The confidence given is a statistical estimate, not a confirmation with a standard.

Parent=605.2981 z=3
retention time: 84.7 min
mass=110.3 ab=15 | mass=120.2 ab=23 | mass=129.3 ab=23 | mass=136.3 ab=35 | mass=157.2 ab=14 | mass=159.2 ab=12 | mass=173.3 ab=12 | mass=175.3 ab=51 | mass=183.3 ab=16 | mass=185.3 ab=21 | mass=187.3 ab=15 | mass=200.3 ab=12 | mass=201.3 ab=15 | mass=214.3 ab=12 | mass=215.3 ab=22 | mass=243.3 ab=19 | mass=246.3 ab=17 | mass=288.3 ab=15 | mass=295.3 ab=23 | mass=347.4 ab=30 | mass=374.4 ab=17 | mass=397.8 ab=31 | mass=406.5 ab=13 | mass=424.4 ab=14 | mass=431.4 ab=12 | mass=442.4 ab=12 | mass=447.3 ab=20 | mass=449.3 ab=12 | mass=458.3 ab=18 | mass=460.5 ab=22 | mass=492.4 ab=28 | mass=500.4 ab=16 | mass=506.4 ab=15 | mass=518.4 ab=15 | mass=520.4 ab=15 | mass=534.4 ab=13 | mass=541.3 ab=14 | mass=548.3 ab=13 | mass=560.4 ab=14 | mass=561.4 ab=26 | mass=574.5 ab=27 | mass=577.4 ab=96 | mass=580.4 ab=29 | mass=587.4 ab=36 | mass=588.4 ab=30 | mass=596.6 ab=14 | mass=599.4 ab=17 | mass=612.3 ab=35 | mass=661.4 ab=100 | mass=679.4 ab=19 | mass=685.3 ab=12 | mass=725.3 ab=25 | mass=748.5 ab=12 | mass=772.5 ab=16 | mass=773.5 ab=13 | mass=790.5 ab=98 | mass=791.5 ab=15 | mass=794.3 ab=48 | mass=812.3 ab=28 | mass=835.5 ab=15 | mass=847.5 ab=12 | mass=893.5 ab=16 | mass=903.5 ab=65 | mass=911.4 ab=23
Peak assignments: 175.3 is y(1), 246.3 is y(2), 347.4 is y(3), 460.5 is y(4), 574.5 is y(5), 661.4 is y(6), 790.5 is y(7), 903.5 is y(8), 295.3 is b(2), 449.3 is b(4), 612.3 is b(5), 725.3 is b(6), 812.3 is b(7), 911.4 is b(8), 577.4 is b(10)²⁺, 157.2 is y(1)-H2O, 772.5 is y(7)-H2O, 794.3 is b(7)-H2O, 599.4 is precursor-H2O³⁺, 136.3 is Y immonium, 791.5 is y(7) M+1
Candidates, best first:
1) M(ox)M(ox)PGYLSVLESNLTAR (confidence 0.99)
Modifications: oxidation on M1 and oxidation on M2
Molecular formula: C77H128N20O26S2
Precursor error: -1.4 ppm
Share of listed intensity explained: 52%
Cleavages seen: 13 of 15
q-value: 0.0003
Order not fixed by the main ion series: P3-G4

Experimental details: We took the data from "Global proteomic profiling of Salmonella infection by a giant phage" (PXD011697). Recorded for this sample: organism: Salmonella enterica serovar Typhimurium; material: cells; medium: M9CA medium with glucose. Proteolysis: trypsin. Instrument used: Orbitrap Fusion Lumos. Fragment tolerance: 0.5 m/z.